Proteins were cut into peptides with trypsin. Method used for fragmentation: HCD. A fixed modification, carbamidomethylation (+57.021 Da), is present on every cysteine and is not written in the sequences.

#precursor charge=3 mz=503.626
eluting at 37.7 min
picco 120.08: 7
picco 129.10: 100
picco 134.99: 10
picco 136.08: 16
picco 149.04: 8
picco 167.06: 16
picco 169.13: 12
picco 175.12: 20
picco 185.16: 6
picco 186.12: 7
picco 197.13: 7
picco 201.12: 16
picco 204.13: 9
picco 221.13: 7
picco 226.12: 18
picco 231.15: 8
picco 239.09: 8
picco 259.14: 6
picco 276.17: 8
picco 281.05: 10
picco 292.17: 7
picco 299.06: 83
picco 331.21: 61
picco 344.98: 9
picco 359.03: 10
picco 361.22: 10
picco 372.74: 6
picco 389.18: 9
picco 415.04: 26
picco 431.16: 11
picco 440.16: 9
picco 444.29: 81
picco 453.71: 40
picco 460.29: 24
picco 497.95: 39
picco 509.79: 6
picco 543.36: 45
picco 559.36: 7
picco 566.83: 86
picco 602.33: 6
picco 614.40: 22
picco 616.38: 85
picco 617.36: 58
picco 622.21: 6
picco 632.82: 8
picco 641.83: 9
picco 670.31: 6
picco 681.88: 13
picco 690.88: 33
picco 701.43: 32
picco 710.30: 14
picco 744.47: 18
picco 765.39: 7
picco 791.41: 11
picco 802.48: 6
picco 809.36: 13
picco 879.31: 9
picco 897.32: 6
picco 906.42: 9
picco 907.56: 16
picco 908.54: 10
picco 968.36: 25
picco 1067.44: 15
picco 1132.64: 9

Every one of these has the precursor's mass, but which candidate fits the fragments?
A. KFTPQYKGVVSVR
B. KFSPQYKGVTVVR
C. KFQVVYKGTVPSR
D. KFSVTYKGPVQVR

Choose A, KFTPQYKGVVSVR.

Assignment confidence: 99%
Peak labels: 120.08 [imm. F], 136.08 [imm. Y], 175.12 [y1], 259.14 [b2-NH3], 276.17 [b2], 361.22 [y3], 372.74 [y7++], 389.18 [internal-PQY], 460.29 [y4], 497.95 [precursor-NH3+++], 509.79 [y9-NH3++], 559.36 [y5], 566.83 [y10++], 602.33 [b5], 616.38 [y6], 617.36 [y11++], 681.88 [y12-H2O++], 690.88 [y12++], 744.47 [y7], 765.39 [b6], 1132.64 [y10]